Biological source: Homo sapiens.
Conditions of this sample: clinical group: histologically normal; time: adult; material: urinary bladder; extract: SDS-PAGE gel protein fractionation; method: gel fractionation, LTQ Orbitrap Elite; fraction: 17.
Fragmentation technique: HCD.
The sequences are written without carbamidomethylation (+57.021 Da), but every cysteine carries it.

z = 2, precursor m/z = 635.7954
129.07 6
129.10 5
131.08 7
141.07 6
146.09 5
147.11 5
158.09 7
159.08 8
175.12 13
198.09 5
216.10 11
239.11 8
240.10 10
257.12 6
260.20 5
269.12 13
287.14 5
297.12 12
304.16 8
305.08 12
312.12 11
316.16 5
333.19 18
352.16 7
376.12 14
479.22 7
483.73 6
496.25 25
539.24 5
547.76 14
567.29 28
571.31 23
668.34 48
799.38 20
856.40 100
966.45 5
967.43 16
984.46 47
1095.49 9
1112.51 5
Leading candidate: ASQQGMTAYGTR
Chance of being right: 99%
Molecular formula: C51H83N17O19S; Mass error: -0.7 ppm; Protein: Calponin-1 (CNN1, P51911); Location: 174-185; Stretches of unproven order: A1-S2, G10-T11
Peaks accounted for: y8 = 856.40, y6 = 668.34, y9 = 984.46, y5 = 567.29, y4 = 496.25, y7 = 799.38, y3 = 333.19, y9-NH3 = 967.43, y10-H2O++ = 547.76, y1 = 175.12, b3-H2O = 269.12, int SQ = 216.10, y10-NH3 = 1095.49, b2 = 159.08, a2 = 131.08, y4-NH3 = 479.22, y1-NH3 = 158.09, int QQ = 257.12, y9-H2O++ = 483.73, b2-H2O = 141.07, b3 = 287.14, y9-H2O = 966.45, y10 = 1112.51, int SQ-H2O = 198.09, y3-NH3 = 316.16